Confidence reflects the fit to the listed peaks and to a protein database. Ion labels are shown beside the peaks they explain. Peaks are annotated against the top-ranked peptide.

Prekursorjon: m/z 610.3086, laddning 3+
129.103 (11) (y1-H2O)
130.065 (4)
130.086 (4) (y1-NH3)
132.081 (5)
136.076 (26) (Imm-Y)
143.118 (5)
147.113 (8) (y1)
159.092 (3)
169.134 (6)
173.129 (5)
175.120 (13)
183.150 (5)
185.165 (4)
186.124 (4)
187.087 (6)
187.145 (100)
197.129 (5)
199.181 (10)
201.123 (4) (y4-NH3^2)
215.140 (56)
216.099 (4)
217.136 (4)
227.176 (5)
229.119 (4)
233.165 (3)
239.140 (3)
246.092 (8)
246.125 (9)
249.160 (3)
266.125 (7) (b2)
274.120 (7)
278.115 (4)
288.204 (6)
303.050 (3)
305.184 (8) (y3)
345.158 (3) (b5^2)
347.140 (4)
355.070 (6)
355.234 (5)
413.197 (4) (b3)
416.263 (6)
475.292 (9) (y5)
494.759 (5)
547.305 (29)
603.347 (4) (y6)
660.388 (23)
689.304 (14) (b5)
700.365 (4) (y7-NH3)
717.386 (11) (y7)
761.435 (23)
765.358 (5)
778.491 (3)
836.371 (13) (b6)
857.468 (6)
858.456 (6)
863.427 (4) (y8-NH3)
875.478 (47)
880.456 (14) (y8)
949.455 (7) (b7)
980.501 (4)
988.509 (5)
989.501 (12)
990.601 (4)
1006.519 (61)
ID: HQFFEFLYNQGIGTK (0.99)
Theoretical neutral mass: 1827.8944 Da; Error: +5.2 ppm; Cleavages seen: 10 of 14; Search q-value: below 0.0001; Protein match: Mitotic checkpoint serine/threonine-protein kinase BUB1 (Bub1, O08901); Protein's organism: Mus musculus; Neutral mass: 1827.904 Da

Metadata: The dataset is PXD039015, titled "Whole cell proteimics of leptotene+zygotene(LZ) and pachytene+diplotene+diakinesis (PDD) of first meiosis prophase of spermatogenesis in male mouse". Source organism: Mus musculus. The peptides result from digestion with trypsin. Acquisition details: instrument Q Exactive Plus, fragmentation HCD.